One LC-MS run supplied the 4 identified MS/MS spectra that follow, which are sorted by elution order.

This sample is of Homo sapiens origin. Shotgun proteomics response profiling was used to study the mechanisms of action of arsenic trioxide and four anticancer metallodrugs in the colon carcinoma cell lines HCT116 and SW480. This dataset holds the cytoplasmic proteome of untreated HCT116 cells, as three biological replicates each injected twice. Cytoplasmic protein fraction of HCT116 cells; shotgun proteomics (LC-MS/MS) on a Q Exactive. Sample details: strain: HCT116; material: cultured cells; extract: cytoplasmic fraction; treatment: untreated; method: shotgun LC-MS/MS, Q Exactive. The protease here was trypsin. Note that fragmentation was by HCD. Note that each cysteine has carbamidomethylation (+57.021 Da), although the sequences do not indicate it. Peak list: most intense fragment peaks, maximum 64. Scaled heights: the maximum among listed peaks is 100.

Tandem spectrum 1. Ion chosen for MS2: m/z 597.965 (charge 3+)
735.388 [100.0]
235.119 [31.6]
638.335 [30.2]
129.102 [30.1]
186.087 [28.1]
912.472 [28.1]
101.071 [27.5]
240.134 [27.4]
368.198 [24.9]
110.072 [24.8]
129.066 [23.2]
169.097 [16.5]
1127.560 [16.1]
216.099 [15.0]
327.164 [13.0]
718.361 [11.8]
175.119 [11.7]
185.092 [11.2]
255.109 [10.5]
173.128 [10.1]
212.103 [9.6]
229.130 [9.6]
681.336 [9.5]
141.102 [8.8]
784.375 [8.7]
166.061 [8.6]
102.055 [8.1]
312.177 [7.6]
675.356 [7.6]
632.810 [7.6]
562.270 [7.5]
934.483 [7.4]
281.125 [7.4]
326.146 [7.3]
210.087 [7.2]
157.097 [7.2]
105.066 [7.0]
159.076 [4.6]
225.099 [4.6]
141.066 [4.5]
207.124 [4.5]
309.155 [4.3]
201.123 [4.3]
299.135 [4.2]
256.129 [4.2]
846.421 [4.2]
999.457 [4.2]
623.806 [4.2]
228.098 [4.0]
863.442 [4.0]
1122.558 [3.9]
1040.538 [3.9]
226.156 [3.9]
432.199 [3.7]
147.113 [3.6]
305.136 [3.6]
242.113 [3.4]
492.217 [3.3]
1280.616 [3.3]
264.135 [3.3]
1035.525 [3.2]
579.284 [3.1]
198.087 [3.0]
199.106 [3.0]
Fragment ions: y1 = 147.113, y5 = 562.270, y6 = 718.361, y8 = 912.472, y9 = 1040.538, y10 = 1127.560, y11 2+ = 632.810, y12 2+ = 681.336, b2 = 201.123, y1-H2O = 129.102, y11-H2O 2+ = 623.806, b8-NH3 2+ = 432.199, a2 = 173.128, imm(Q) = 101.071, imm(H) = 110.072
Best candidate: LSQ[+0.9840]TPHSQPPRPGTCK
P(correct): 95%
Competing matches: nothing close
Elemental formula: C75H122N24O25S
Monoisotopic mass: 1790.8734 Da
Bond coverage: 9 of 15
Taxon: Homo sapiens
Precursor neutral mass: 1790.873 Da
Order taken from the database: L1-S2, Q3-T4, P12-C15

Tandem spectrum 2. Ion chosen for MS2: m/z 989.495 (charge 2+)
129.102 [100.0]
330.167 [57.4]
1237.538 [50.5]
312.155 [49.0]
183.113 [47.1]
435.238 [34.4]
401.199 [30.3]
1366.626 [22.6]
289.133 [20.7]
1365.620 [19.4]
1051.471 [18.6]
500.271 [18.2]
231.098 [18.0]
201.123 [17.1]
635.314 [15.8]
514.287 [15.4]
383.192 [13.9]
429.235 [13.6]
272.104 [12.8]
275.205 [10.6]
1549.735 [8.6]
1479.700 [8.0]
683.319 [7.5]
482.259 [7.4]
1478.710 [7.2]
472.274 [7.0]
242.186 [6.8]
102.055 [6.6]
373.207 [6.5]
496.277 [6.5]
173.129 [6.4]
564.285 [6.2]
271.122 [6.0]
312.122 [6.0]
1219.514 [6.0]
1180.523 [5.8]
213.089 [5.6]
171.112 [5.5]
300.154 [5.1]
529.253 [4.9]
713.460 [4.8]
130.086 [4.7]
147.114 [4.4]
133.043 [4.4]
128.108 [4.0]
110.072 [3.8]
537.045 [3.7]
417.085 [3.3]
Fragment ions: y1 = 147.114, y2 = 275.205, y3 = 435.238, y4 = 564.285, y5 = 635.314, y9 = 1051.471, y10 = 1180.523, y11 = 1237.538, y12 = 1365.620, y12 2+ = 683.319, y13 = 1478.710, y14 = 1549.735, b2 = 201.123, b3 = 330.167, b4 = 429.235, b5 = 500.271, y1-H2O = 129.102, y1-NH3 = 130.086, y11-H2O = 1219.514, b2-H2O = 183.113, b3-H2O = 312.155, b5-H2O = 482.259, a2 = 173.129, a5 = 472.274, int VA = 171.112, int TE-H2O = 213.089, int TE = 231.098, int LK = 242.186, int CK = 289.133, int EVA = 300.154, int TEVA = 401.199, imm(E) = 102.055, imm(C(cam)) = 133.043, y12 isotope = 1366.626
Best candidate: VTEVALKGEGTEEAECKK
P(correct): 99%
Competing matches: nothing close
Elemental formula: C82H140N22O32S
Monoisotopic mass: 1976.9725 Da
Bond coverage: 13 of 17
Taxon: Homo sapiens
Precursor neutral mass: 1976.975 Da
Order taken from the database: V1-T2, G10-E13

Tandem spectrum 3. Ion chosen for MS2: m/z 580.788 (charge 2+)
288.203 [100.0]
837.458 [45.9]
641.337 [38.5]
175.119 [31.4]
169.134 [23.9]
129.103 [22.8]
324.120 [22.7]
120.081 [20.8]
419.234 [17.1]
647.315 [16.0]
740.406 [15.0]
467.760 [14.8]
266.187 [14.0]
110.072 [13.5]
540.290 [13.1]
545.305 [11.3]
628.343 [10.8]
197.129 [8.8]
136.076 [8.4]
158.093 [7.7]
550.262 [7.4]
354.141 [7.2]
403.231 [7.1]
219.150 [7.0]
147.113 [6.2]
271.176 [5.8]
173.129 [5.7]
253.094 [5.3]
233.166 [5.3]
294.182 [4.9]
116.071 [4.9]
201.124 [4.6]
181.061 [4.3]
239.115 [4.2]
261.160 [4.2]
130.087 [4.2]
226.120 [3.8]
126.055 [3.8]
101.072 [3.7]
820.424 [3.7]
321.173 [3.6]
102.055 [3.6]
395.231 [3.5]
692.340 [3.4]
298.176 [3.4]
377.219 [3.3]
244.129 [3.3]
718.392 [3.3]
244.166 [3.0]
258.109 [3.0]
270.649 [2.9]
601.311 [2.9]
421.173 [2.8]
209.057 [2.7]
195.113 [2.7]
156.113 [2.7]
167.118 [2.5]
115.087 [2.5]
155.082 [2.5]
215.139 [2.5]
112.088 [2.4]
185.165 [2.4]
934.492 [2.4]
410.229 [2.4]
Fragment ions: y1 = 175.119, y2 = 288.203, y3 = 403.231, y4 = 540.290, y5 = 641.337, y5 2+ = 321.173, y6 = 740.406, y7 = 837.458, y7 2+ = 419.234, y8 2+ = 467.760, b3 = 324.120, b4 = 421.173, y1-NH3 = 158.093, y2-NH3 = 271.176, y7-H2O 2+ = 410.229, b2-H2O = 209.057, int PP-CO = 167.118, int PV-CO = 169.134, int VT-CO = 173.129, int PP = 195.113, int PV = 197.129, int VT = 201.124, int TH = 239.115, int HD = 253.094, int PPV = 294.182, int PVT = 298.176, int THD = 354.141, int PPVT = 395.231, int PVTHD = 550.262, int PPVTHD = 647.315, imm(Q) = 101.072, imm(H) = 110.072, imm(R-NH3) = 112.088
Best candidate: [-17.0265]-QDPPVTHDLR
P(correct): 99%
Competing matches: nothing close
Elemental formula: C50H77N15O17
Monoisotopic mass: 1159.5622 Da
Bond coverage: 8 of 9
Taxon: Homo sapiens
Precursor neutral mass: 1159.561 Da
Order taken from the database: Q1-D2

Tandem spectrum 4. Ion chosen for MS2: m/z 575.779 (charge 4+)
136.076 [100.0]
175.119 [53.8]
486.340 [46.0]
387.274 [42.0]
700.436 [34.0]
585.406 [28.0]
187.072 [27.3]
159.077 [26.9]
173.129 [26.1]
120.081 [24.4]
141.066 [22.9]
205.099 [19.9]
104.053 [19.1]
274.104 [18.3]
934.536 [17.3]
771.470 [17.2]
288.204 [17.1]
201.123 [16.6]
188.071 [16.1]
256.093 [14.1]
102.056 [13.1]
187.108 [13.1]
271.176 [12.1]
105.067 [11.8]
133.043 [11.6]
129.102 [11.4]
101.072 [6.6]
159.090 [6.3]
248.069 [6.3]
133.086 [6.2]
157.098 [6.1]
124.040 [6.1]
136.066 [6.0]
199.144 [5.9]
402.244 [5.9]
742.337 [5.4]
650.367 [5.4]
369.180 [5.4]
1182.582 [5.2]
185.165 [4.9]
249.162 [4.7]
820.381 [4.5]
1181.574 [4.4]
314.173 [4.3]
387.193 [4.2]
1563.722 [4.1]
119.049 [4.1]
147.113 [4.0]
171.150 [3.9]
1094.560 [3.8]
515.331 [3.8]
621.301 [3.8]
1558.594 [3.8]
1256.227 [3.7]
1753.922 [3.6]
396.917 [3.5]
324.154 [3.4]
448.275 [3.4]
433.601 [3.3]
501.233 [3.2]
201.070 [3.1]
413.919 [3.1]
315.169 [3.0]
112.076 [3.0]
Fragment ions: y1 = 175.119, y2 = 288.204, y3 = 387.274, y4 = 486.340, y5 = 585.406, y6 = 700.436, y7 = 771.470, y8 = 934.536, y9 = 1094.560, b2 = 187.072, b3 = 274.104, y2-NH3 = 271.176, b3-H2O = 256.093, b4-H2O = 369.180, a2 = 159.077, int VV-CO = 171.150, int SL-CO = 173.129, int SV = 187.108, int VV = 199.144, int SL = 201.123, int SC = 248.069, int DVV = 314.173, int SVQ = 315.169, imm(Q) = 101.072, imm(E) = 102.056, imm(M) = 104.053, imm(C(cam)) = 133.043, imm(Y) = 136.076
Best candidate: GESLADSVQTMSCYADVVVLR
P(correct): 99%
Competing matches: nothing close
Elemental formula: C96H158N26O35S2
Monoisotopic mass: 2299.0824 Da
Bond coverage: 11 of 20
Taxon: Homo sapiens
Precursor neutral mass: 2299.087 Da
Order taken from the database: G1-E2, L4-S12